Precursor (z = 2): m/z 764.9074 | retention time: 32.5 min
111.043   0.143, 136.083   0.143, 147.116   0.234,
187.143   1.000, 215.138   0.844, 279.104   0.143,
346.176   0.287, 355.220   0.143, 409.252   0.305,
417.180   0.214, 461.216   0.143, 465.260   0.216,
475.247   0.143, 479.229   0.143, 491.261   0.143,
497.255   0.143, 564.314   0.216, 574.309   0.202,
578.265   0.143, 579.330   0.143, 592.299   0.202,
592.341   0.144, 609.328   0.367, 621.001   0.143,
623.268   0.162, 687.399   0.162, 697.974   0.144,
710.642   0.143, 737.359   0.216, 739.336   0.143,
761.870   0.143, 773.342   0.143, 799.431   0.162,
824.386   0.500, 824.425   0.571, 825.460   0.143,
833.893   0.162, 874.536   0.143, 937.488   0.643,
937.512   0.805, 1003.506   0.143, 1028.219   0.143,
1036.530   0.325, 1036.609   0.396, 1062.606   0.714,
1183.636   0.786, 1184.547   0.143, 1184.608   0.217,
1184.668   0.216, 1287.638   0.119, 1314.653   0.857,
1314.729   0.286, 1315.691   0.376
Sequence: TIMFVISQAEVYK
Conf.: 0.99
Formula: C71H113N15O20S; Backbone bonds with an ion: 9 of 12; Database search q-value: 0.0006; Measured neutral mass: 1527.800 Da; Residues whose order the peaks leave open: T1-I2, A9-E10, V11-Y12
Fragment annotation:
ion	m/z
y(1)	147.12
a(2)	187.14
b(2)	215.14
b(3)	346.18
y(3)	409.25
b(4)-18	475.25
int IMFV	491.26
a(5)	564.31
b(5)-18	574.31
b(5)	592.30
y(10)^2	592.34
y(5)	609.33
b(6)-18	687.40
y(6)	737.36
y(7)	824.43
y(8)	937.49
y(9)	1036.53
y(10)	1183.64
y(11)	1314.65

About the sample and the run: Sample: Opisthorchis viverrini. Vesicles from adult fluke culture medium purified by ultracentrifugation and an iodixanol gradient; trypsin shaving, sonication cargo release, Triton/SDS membrane solubilisation; in-gel digestion (5 slices); Eksigent nanoLC C18, TripleTOF 6600, positive mode, information-dependent acquisition. Recorded for this sample: material: 120k extracellular vesicles from adult worm excretory/secretory products; medium: RPMI 1640 with 1% glucose; extract: intravesicular cargo proteins (sonication release); fraction: gel slice 4. The enzyme used for digestion was trypsin. Acquired on TripleTOF 6600.